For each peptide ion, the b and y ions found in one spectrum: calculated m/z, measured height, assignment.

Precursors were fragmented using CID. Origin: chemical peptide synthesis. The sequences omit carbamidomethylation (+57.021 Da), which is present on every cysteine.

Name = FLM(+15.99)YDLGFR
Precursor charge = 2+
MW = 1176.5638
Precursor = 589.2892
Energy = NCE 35
1030.5027: 251 (y8)
1003.4594: 405 (b8)
917.4186: 10000 (y7)
856.3909: 426 (b7)
799.3695: 939 (b6)
770.3832: 9199 (y6)
686.2854: 1251 (b5)
607.3198: 2656 (y5)
571.2585: 916 (b4)
515.7549: 1552 (y8²⁺)
492.2929: 2637 (y4)
459.2129: 4890 (y7²⁺)
408.1952: 2323 (b3)
379.2088: 2544 (y3)
322.1874: 645 (y2)
304.1635: 8 (y5²⁺)
261.1598: 1567 (b2)
175.1190: 180 (y1)

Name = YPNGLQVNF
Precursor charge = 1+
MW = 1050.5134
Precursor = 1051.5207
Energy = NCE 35
888.4574: 2155 (y8)
886.4418: 8882 (b8)
791.4046: 852 (y7)
772.3988: 10000 (b7)
677.3617: 266 (y6)
673.3304: 6753 (b6)
545.2719: 2120 (b5)
507.2562: 779 (y4)
432.1878: 335 (b4)
379.1976: 301 (y3)
375.1663: 653 (b3)

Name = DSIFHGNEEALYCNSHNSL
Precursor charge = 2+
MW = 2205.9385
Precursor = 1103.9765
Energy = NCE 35
1891.8027: 106 (y16)
1874.7762: 148 (b16)
1744.7344: 449 (y15)
1737.7173: 477 (b15)
1650.6853: 682 (b14)
1607.6754: 2130 (y14)
1550.6541: 498 (y13)
1536.6423: 858 (b13)
1436.6111: 297 (y12)
1376.6117: 3054 (b12)
1307.5685: 938 (y11)
1213.5483: 4082 (b11)
1178.5259: 1373 (y10)
1107.4888: 134 (y9)
1046.4631: 10000 (y18²⁺)
1038.4292: 3660 (b18²⁺)
1029.4272: 4243 (b9)
1002.9471: 610 (y17²⁺)
994.9132: 5806 (b17²⁺)
994.4047: 5806 (y8)
946.4050: 1807 (y16²⁺)
937.8918: 1547 (b16²⁺)
900.3846: 1202 (b8)
872.8708: 1461 (y15²⁺)
869.3623: 107 (b15²⁺)
831.3414: 2301 (y7)
804.3414: 96 (y14²⁺)
771.3420: 453 (b7)
768.8248: 54 (b13²⁺)
671.3107: 519 (y6)
657.2991: 337 (b6)
654.2879: 146 (y11²⁺)
600.2776: 1000 (b5)
557.2678: 362 (y5)
554.2480: 83 (y9²⁺)
515.2172: 77 (b9²⁺)
470.2358: 545 (y4)
463.2187: 45 (b4)
333.1768: 41 (y3)
316.1503: 11 (b3)

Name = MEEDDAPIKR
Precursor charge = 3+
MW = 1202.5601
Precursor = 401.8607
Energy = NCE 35
943.4843: 15 (y8)
901.3608: 6 (b8)
814.4418: 93 (y7)
788.2767: 4 (b7)
699.4148: 136 (y6)
691.2239: 106 (b6)
620.1868: 2111 (b5)
584.3879: 390 (y5)
536.7671: 9048 (y9²⁺)
513.3508: 789 (y4)
505.1599: 360 (b4)
472.2458: 10000 (y8²⁺)
416.2980: 297 (y3)
407.7245: 613 (y7²⁺)
390.1329: 1486 (b3)
350.2110: 1860 (y6²⁺)
303.2139: 175 (y2)
292.6976: 9229 (y5²⁺)
261.0904: 2421 (b2)
257.1790: 1181 (y4²⁺)
208.6526: 31 (y3²⁺)
175.1190: 156 (y1)
152.1106: 5 (y2²⁺)

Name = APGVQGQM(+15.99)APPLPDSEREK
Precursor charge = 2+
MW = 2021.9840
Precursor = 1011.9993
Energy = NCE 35
1876.8857: 20 (b18)
1854.9015: 100 (y17)
1797.8800: 18 (y16)
1747.8431: 20 (b17)
1698.8115: 184 (y15)
1591.7421: 366 (b16)
1570.7529: 944 (y14)
1513.7316: 134 (y13)
1462.6995: 59 (b15)
1385.6730: 611 (y12)
1375.6675: 1943 (b14)
1260.6405: 75 (b13)
1238.6376: 1334 (y11)
1167.6005: 10000 (y10)
1163.5878: 2605 (b12)
1070.5476: 948 (y9)
1050.5037: 72 (b11)
976.4807: 1068 (y18²⁺)
973.4949: 291 (y8)
953.4509: 356 (b10)
938.9465: 1110 (b18²⁺)
927.9543: 5127 (y17²⁺)
899.4436: 720 (y16²⁺)
874.4252: 362 (b17²⁺)
860.4108: 6743 (y7)
856.3982: 2551 (b9)
849.9094: 284 (y15²⁺)
785.3610: 823 (b8)
763.3581: 265 (y6)
757.3694: 331 (y13²⁺)
693.3401: 115 (y12²⁺)
648.3311: 3794 (y5)
638.3256: 470 (b7)
584.3038: 141 (y10²⁺)
561.2991: 135 (y4)
510.2671: 83 (b6)
453.2456: 323 (b5)
432.2565: 519 (y3)
325.1870: 155 (b4)

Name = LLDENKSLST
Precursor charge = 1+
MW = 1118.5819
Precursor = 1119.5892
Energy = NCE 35
1006.5051: 119 (y9)
1000.5309: 7681 (b9)
913.4989: 10000 (b8)
893.4211: 1394 (y8)
800.4149: 5063 (b7)
778.3941: 1046 (y7)
713.3828: 3127 (b6)
649.3515: 1188 (y6)
585.2878: 1595 (b5)
535.3086: 930 (y5)
471.2449: 378 (b4)
407.2137: 310 (y4)
342.2024: 263 (b3)
320.1816: 6 (y3)

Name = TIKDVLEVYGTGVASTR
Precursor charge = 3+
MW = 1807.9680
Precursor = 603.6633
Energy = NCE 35
1276.6783: 69 (b12)
1219.6569: 52 (b11)
1139.5691: 9 (y11)
1118.6093: 208 (b10)
1061.5878: 1486 (b9)
1010.5266: 70 (y10)
911.4581: 1021 (y9)
898.5244: 5991 (b8)
854.4674: 1064 (y16²⁺)
817.9354: 745 (b16²⁺)
799.4560: 3892 (b7)
797.9254: 271 (y15²⁺)
767.4116: 3018 (b15²⁺)
748.3948: 4346 (y8)
733.8779: 101 (y14²⁺)
723.8956: 10000 (b14²⁺)
691.3734: 1847 (y7)
688.3770: 6689 (b13²⁺)
670.4134: 829 (b6)
638.8428: 2888 (b12²⁺)
626.8303: 133 (y12²⁺)
610.3321: 417 (b11²⁺)
590.3256: 4197 (y6)
570.2882: 329 (y11²⁺)
559.8082: 1112 (b10²⁺)
557.3293: 704 (b5)
533.3042: 3064 (y5)
531.2975: 3452 (b9²⁺)
505.7669: 525 (y10²⁺)
458.2609: 201 (b4)
456.2327: 1899 (y9²⁺)
449.7658: 3127 (b8²⁺)
434.2358: 6479 (y4)
400.2316: 1268 (b7²⁺)
374.7010: 625 (y8²⁺)
363.1987: 5469 (y3)
346.1903: 505 (y7²⁺)
343.2340: 326 (b3)
335.7103: 42 (b6²⁺)
295.6665: 47 (y6²⁺)
279.1683: 14 (b5²⁺)
276.1666: 1284 (y2)
267.1557: 65 (y5²⁺)
229.6341: 74 (b4²⁺)
217.6215: 30 (y4²⁺)
215.1390: 327 (b2)
175.1190: 151 (y1)
172.1206: 4 (b3²⁺)

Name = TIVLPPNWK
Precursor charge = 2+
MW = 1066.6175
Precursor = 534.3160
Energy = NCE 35
966.5771: 10 (y8)
921.5193: 66 (b8)
853.4930: 9927 (y7)
754.4246: 3364 (y6)
735.4399: 91 (b7)
641.3406: 10000 (y5)
621.3970: 21 (b6)
544.2878: 115 (y4)
524.3442: 194 (b5)
483.7922: 65 (y8²⁺)
447.2350: 7 (y3)
427.2915: 6489 (b4)
427.2502: 6489 (y7²⁺)
377.7159: 35 (y6²⁺)
333.1921: 57 (y2)
321.1739: 577 (y5²⁺)
314.2074: 3582 (b3)
215.1390: 3350 (b2)

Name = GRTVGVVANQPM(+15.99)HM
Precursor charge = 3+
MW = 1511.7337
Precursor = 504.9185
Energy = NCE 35
1099.5023: 4 (y10)
982.5428: 425 (b10)
943.4124: 109 (y8)
854.4843: 280 (b9)
844.3440: 2335 (y7)
773.3069: 2008 (y6)
740.4413: 1379 (b8)
728.3634: 128 (y13²⁺)
682.3486: 972 (b13²⁺)
669.4042: 2408 (b7)
659.2640: 1270 (y5)
650.3129: 34 (y12²⁺)
613.8192: 1098 (b12²⁺)
570.3358: 2041 (b6)
550.2548: 68 (y10²⁺)
540.3015: 222 (b11²⁺)
531.2054: 7251 (y4)
491.7751: 10000 (b10²⁺)
471.2674: 335 (b5)
434.1526: 393 (y3)
427.7458: 1339 (b9²⁺)
422.6757: 1732 (y7²⁺)
414.2459: 1342 (b4)
387.1571: 1157 (y6²⁺)
370.7243: 2269 (b8²⁺)
335.2057: 1288 (b7²⁺)
330.1356: 208 (y5²⁺)
315.1775: 73 (b3)
287.1172: 663 (y2)
285.6715: 393 (b6²⁺)
266.1064: 1200 (y4²⁺)
236.1373: 11 (b5²⁺)
214.1299: 94 (b2)
158.0924: 7 (b3²⁺)
150.0583: 116 (y1)
144.0623: 15 (y2²⁺)

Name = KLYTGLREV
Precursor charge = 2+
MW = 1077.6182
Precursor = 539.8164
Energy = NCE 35
961.5466: 179 (b8)
950.5306: 5601 (y8)
837.4465: 10000 (y7)
832.5040: 165 (b7)
676.4028: 296 (b6)
674.3832: 4202 (y6)
573.3355: 2627 (y5)
563.3188: 133 (b5)
516.3140: 586 (y4)
506.2973: 417 (b4)
481.2769: 1219 (b8²⁺)
475.7689: 43 (y8²⁺)
419.2269: 72 (y7²⁺)
416.7556: 445 (b7²⁺)
405.2496: 671 (b3)
403.2299: 514 (y3)
338.7050: 17 (b6²⁺)
337.6952: 32 (y6²⁺)
287.1714: 22 (y5²⁺)
282.1630: 10 (b5²⁺)
253.6523: 6 (b4²⁺)
247.1288: 442 (y2)
242.1863: 858 (b2)

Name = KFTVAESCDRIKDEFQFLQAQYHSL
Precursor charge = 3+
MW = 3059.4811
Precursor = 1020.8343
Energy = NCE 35
1954.9327: 45 (b16)
1866.9385: 92 (y15)
1826.8741: 97 (b15)
1753.8544: 53 (y14)
1679.8058: 127 (b14)
1625.7594: 598 (y13)
1550.7632: 178 (b13)
1510.7325: 1460 (y12)
1465.2006: 69 (b24²⁺)
1435.7362: 315 (b12)
1421.6844: 453 (b23²⁺)
1393.1661: 4788 (y23²⁺)
1381.6899: 944 (y11)
1307.6412: 739 (b11)
1293.1082: 4646 (y21²⁺)
1271.6234: 4607 (b21²⁺)
1257.5895: 2300 (y20²⁺)
1234.6215: 914 (y10)
1207.5941: 2822 (b20²⁺)
1194.5571: 2659 (b10)
1193.0682: 3015 (y19²⁺)
1172.0756: 4766 (b19²⁺)
1149.5522: 951 (y18²⁺)
1108.0463: 3586 (b18²⁺)
1106.5629: 2122 (y9)
1069.5369: 551 (y17²⁺)
1051.5043: 2808 (b17²⁺)
1038.4561: 1986 (b9)
1012.0234: 582 (y16²⁺)
977.9700: 10000 (b16²⁺)
959.4945: 2164 (y8)
933.9729: 2084 (y15²⁺)
923.4291: 1199 (b8)
913.9407: 2905 (b15²⁺)
877.4308: 468 (y14²⁺)
846.4105: 1345 (y7)
840.4065: 2173 (b14²⁺)
813.3834: 357 (y13²⁺)
775.8852: 4231 (b13²⁺)
763.3985: 423 (b7)
755.8699: 96 (y12²⁺)
718.3718: 3965 (b12²⁺)
718.3519: 3965 (y6)
691.3486: 148 (y11²⁺)
676.3665: 958 (b6)
654.3243: 195 (b11²⁺)
647.3148: 720 (y5)
617.8144: 93 (y10²⁺)
597.7822: 232 (b10²⁺)
547.3239: 462 (b5)
519.2562: 770 (y4)
480.2509: 48 (y8²⁺)
476.2867: 515 (b4)
462.2182: 29 (b8²⁺)
382.2029: 30 (b7²⁺)
377.2183: 159 (b3)
356.1928: 823 (y3)
324.1610: 64 (y5²⁺)

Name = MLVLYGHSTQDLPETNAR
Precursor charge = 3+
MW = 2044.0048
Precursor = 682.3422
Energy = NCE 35
1358.6772: 1857 (b12)
1245.5933: 1128 (b11)
1231.5913: 27 (y11)
1144.5593: 22 (y10)
1130.5663: 163 (b10)
1043.5116: 87 (y9)
1002.5077: 299 (b9)
957.4894: 148 (y17²⁺)
915.4531: 684 (y8)
901.4600: 3613 (b8)
900.9474: 3613 (y16²⁺)
851.4132: 1945 (y15²⁺)
814.4280: 141 (b7)
800.4261: 454 (y7)
794.8712: 1589 (y14²⁺)
792.8900: 367 (b14²⁺)
728.3687: 402 (b13²⁺)
713.3395: 898 (y13²⁺)
687.3420: 4805 (y6)
623.3002: 10000 (b11²⁺)
620.3477: 543 (b5)
616.2993: 336 (y11²⁺)
590.2892: 993 (y5)
572.7833: 277 (y10²⁺)
565.7868: 513 (b10²⁺)
522.2595: 154 (y9²⁺)
501.7575: 100 (b9²⁺)
461.2467: 1713 (y4)
458.2302: 142 (y8²⁺)
457.2843: 307 (b4)
451.2336: 51 (b8²⁺)
400.7167: 213 (y7²⁺)
360.1990: 216 (y3)
344.2002: 4919 (b3)
344.1747: 4919 (y6²⁺)
295.6483: 83 (y5²⁺)
246.1561: 145 (y2)
245.1318: 508 (b2)
231.1270: 18 (y4²⁺)